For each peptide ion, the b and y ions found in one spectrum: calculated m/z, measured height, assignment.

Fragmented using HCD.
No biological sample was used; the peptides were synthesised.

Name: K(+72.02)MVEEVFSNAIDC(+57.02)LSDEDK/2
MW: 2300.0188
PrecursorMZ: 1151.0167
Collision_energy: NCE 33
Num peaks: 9
147.113 340 y1
332.164 999 b2
431.232 996 b3
506.209 317 y4
560.275 356 b4
593.241 608 y5
689.317 351 b5
706.325 305 y6
788.386 179 b6

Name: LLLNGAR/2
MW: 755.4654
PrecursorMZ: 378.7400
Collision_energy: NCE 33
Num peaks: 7
175.119 208 y1
227.175 72 b2
246.156 7 y2
303.178 21 y3
417.220 80 y4
530.305 999 y5
643.389 251 y6

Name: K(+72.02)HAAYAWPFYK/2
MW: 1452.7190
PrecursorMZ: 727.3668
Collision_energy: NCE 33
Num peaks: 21
147.113 292 y1
310.176 323 y2
322.164 21 b5(2+)
338.182 999 b2
409.219 247 b3
450.722 38 b7(2+)
457.245 129 y3
480.257 130 b4
554.297 861 y4
627.309 121 y10(2+)
643.320 113 b5
714.357 291 b6
740.377 113 y5
811.414 55 y6
900.436 336 b7
974.477 92 y7
997.489 30 b8
1045.514 162 y8
1116.551 318 y9
1144.557 70 b9
1253.610 38 y10

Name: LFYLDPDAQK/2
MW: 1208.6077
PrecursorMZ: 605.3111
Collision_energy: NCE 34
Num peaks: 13
147.113 219 y1
261.160 382 b2
275.171 62 y2
346.208 200 y3
424.223 65 b3
461.235 44 y4
558.288 999 y5
652.334 29 b5
673.315 236 y6
749.387 39 b6
786.399 208 y7
949.463 470 y8
1096.531 64 y9

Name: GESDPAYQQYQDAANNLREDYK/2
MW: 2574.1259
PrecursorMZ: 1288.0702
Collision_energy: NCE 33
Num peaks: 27
147.113 125 y1
187.071 278 b2
274.103 39 b3
310.176 641 y2
389.130 159 b4
425.203 64 y3
486.183 67 b5
554.246 58 y4
557.220 372 b6
710.347 209 y5
720.284 409 b7
800.374 45 y13(2+)
823.431 107 y6
848.342 276 b8
937.474 138 y7
976.401 130 b9
1009.964 248 y16(2+)
1051.517 353 y8
1094.009 999 y18(2+)
1122.554 355 y9
1139.464 74 b10
1193.591 856 y10
1308.618 455 y11
1436.676 390 y12
1599.740 571 y13
1727.798 254 y14
1855.857 210 y15

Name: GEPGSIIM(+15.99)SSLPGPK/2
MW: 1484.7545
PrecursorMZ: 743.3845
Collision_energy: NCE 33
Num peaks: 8
147.113 690 y1
187.071 49 b2
244.166 37 y2
284.124 29 b3
341.146 999 b4
428.178 402 b5
541.262 362 b6
654.346 58 b7

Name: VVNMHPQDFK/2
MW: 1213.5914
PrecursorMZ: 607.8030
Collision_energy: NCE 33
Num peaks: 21
147.113 292 y1
199.144 207 b2
294.181 552 y2
313.187 364 b3
386.193 47 y6(2+)
409.208 90 y3
444.228 43 b4
451.713 23 y7(2+)
461.216 15 b8(2+)
508.735 96 y8(2+)
537.267 61 y4
558.269 135 y9(2+)
581.286 227 b5
634.320 999 y5
771.378 188 y6
806.398 19 b7
902.419 113 y7
921.425 257 b8
1016.462 436 y8
1068.493 32 b9
1115.530 47 y9

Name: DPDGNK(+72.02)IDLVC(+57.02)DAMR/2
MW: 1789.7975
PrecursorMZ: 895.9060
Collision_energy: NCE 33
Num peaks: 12
175.119 950 y1
213.087 635 b2
306.159 157 y2
328.114 445 b3
377.197 872 y3
385.135 218 b4
492.223 243 y4
499.178 897 b5
699.294 999 b6
812.378 419 b7
1139.558 118 b10
1463.698 409 y12